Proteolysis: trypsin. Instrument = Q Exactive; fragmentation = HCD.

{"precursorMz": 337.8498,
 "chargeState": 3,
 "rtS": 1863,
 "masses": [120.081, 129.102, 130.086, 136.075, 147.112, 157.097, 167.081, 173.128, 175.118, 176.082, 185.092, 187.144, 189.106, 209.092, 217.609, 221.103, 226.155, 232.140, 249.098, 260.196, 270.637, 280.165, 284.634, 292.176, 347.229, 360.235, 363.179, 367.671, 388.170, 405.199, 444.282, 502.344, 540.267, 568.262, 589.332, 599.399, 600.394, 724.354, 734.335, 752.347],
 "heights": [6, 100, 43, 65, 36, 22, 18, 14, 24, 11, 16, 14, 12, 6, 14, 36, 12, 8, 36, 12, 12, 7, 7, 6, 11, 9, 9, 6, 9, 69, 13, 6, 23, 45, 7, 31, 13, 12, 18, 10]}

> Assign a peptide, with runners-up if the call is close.
[-17.0265]-QHRYPSLK
Conf.: 99%

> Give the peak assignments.
129.102 y1-H2O | 405.199 b3 | 136.075 Y immonium | 568.262 b4 | 130.086 y1-NH3 | 221.103 a2 | 249.098 b2 | 147.112 y1 | 540.267 a4 | 157.097 int. PS-CO | 734.335 b6-H2O | 167.081 int. PS-H2O | 185.092 int. PS | 444.282 y4 | 724.354 a6 | 260.196 y2 | 347.229 y3 | 752.347 b6 | 388.170 b3-NH3 | 284.634 b4++ | 589.332 y5-H2O | 367.671 b6-H2O++

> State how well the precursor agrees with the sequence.
Since the calculated m/z is 337.8505, the error works out to -2.2 ppm.

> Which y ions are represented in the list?
y1, y2, y3 and y4.

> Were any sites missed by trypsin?
Missed sites: 1, after R3.

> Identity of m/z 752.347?
Peak m/z 752.347 -> b6: the first 6 residues (QHRYPS), charge 1+.